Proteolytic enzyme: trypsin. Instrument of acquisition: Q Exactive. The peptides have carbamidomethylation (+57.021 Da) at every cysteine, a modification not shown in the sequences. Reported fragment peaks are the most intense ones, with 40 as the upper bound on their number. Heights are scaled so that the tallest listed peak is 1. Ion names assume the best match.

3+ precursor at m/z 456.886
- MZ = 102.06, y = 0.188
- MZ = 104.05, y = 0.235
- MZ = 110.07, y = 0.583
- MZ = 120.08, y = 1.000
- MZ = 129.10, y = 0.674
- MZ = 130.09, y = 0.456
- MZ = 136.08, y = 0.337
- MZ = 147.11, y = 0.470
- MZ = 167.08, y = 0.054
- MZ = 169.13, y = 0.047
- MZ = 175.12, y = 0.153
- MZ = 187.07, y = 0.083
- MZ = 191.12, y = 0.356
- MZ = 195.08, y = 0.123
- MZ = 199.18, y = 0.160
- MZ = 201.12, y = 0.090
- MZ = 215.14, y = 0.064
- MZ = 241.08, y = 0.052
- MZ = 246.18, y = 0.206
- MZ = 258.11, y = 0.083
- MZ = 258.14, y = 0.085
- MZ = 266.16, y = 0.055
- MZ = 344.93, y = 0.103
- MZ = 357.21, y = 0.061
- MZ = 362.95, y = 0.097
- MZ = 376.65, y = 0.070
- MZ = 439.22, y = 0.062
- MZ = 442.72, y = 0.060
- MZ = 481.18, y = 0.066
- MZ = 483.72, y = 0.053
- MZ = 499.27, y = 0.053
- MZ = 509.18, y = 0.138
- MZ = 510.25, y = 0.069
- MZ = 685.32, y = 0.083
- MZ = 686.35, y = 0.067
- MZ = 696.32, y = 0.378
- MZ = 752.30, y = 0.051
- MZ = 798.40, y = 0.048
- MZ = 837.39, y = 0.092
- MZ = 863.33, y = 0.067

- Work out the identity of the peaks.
  147.11 (y(1)+ +K), 246.18 (y(2)+ +V), 499.27 (y(8)++), 241.08 (b(2)+ +[Gln->pyro-Glu]-QE), 509.18 (b(4)+ +MH), 752.30 (b(6)+ +KD), 376.65 (b(6)++), 129.10 (y(1)-H2O+), 130.09 (y(1)-NH3+), 357.21 (y(3)-H2O+), 481.18 (a(4)+), 102.06 (imm. E), 104.05 (imm. M), 110.07 (imm. H)

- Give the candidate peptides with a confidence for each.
  1) [Gln->pyro-Glu]-QEMHKDLEEVK	99%

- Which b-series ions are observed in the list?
  b2, b4 and b6.